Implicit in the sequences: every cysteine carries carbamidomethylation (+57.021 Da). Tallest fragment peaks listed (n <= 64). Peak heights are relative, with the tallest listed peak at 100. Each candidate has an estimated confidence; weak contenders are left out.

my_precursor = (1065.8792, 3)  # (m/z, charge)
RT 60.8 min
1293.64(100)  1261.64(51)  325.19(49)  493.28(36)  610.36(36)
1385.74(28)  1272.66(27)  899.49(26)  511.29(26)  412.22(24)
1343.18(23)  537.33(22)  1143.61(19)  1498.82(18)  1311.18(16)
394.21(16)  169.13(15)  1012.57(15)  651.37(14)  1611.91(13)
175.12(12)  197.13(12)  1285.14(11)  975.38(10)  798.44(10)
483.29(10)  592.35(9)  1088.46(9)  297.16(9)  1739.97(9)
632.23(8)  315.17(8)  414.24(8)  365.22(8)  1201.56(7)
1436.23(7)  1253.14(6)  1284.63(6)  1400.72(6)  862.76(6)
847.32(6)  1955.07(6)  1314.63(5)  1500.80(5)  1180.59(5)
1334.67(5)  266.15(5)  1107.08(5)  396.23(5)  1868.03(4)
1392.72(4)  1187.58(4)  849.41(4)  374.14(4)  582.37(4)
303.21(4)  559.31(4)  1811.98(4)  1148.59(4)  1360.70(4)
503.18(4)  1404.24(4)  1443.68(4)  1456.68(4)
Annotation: 175.12 [y1 +R] | 303.21 [y2 +K] | 537.33 [y4 +PH] | 651.37 [y5 +N] | 798.44 [y6 +F] | 899.49 [y7 +T] | 1012.57 [y8 +L] | 1143.61 [y9 +M] | 1272.66 [y10 +E] | 1385.74 [y11 +L] | 1498.82 [y12 +L] | 1611.91 [y13 +L] | 1739.97 [y14 +Q] | 1868.03 [y16 +GA] | 1955.07 [y17 +S] | 1107.08 [y19++ +EE] | 1180.59 [y20++ +M(ox)] | 1293.64 [y22++ +PE] | 1343.18 [y23++ +V] | 1392.72 [y24++ +V] | 1436.23 [y25++ +S] | 197.13 [b2 +PV] | 325.19 [b3 +Q] | 412.22 [b4 +S] | 511.29 [b5 +V] | 610.36 [b6 +V] | 1456.68 [b14] | 1148.59 [y20-CH4SO++] | 1261.64 [y22-CH4SO++] | 1284.63 [y22-H2O++] | 1285.14 [y22-NH3++] | 1311.18 [y23-CH4SO++] | 1334.67 [y23-NH3++] | 394.21 [b4-H2O] | 493.28 [b5-H2O] | 592.35 [b6-H2O] | 169.13 [a2] | 483.29 [a5] | 582.37 [a6] | 297.16 [int VQS-H2O] | 315.17 [int VQS] | 374.14 [int PEM(ox)] | 414.24 [int VQSV] | 503.18 [int PEM(ox)E] | 632.23 [int PEM(ox)EE]
Call: PVQSVVPEM(ox)EESGAQLLLEMLTFNPHKR (0.99)
Modified residues: oxidation on M9
Mass error: +1.7 ppm
Explained intensity: 88%
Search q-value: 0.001
Protein: Cyclin-dependent kinase 4 (CDK4, P11802)
Position in protein: 256-283
Neutral mass: 3194.616 Da

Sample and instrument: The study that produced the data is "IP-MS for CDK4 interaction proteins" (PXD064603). Sample species: Homo sapiens. The sample: strain: HEK-293T; material: cells; genotype: Flag-CDK4 overexpression; treatment: anti-Flag immunoprecipitation; time: 48 h after transfection; extract: Flag M2-agarose pull-down, SDS-PAGE. Proteolysis was carried out with trypsin. Mass spectrometer Orbitrap Fusion Lumos, fragmentation HCD.